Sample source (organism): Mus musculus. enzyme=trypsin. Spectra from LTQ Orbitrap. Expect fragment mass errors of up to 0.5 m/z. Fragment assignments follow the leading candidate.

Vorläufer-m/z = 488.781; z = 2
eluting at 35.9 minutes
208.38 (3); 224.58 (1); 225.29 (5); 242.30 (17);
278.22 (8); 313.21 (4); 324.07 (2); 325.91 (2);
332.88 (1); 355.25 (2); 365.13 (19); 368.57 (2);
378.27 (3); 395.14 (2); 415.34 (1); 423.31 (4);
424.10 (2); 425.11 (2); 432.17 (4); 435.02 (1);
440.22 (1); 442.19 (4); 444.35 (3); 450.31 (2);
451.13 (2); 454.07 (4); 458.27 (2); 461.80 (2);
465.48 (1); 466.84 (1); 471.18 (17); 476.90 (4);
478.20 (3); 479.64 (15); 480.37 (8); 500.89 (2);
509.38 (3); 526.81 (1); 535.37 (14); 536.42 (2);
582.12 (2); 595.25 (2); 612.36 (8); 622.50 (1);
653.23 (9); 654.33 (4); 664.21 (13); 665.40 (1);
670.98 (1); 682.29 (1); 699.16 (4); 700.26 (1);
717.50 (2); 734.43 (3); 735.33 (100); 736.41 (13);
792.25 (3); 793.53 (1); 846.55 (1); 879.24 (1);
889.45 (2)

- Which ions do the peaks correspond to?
  y2	278.22
y3	365.13
y4	478.20
y5	535.37
y6	664.21
y7	735.33
b2	242.30
b3	313.21
b4	442.19
b6	612.36
b2-NH3	225.29
b6-NH3	595.25
a5	471.18
prec-H2O^2	479.64
y5 13C	536.42
y6 13C	665.40
y7 13C	736.41

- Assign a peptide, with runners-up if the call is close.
  LQAEGLSPR[Label:13C(6)]
Probability correct: 99%
Other contenders: none in contention

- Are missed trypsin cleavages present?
  No, none.